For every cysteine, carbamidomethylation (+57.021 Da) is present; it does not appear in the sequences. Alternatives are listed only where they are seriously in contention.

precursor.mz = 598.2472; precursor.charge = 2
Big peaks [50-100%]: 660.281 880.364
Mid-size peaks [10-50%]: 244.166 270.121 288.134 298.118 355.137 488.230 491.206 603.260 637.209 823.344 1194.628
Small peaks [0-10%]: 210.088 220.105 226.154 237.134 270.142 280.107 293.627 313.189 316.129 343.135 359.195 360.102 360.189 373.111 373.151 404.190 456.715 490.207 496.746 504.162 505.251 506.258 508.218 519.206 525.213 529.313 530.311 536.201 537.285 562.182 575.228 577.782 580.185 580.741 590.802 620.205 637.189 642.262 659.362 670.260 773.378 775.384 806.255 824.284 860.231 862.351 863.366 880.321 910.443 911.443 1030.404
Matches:
1. EWGYGDEDPK: secure
Mods: none; Formula: C53H70N12O20; Calculated mass: 1194.4829 Da; Bond coverage: 7 of 9; Organism: Akkermansia muciniphila; Observed mass: 1194.480 Da
Annotation: 244.166 (y2), 359.195 (y3), 488.230 (y4), 603.260 (y5), 660.281 (y6), 823.344 (y7), 880.364 (y8), 316.129 (b2), 373.151 (b3), 226.154 (y2-H2O), 642.262 (y6-H2O), 862.351 (y8-H2O), 525.213 (y9-NH3^2), 298.118 (b2-H2O), 355.137 (b3-H2O), 575.228 (b5-H2O), 288.134 (a2), 360.102 (int. DED)

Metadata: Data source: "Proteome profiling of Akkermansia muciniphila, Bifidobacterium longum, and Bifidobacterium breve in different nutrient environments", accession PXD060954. The analysed material came from Akkermansia muciniphila ATCC BAA-835. The sample: strain: ATCC BAA-835; treatment: monoculture; medium: BHI base medium; material: cell pellet; time: 24 h. Digest: trypsin. Acquisition was done on timsTOF Pro.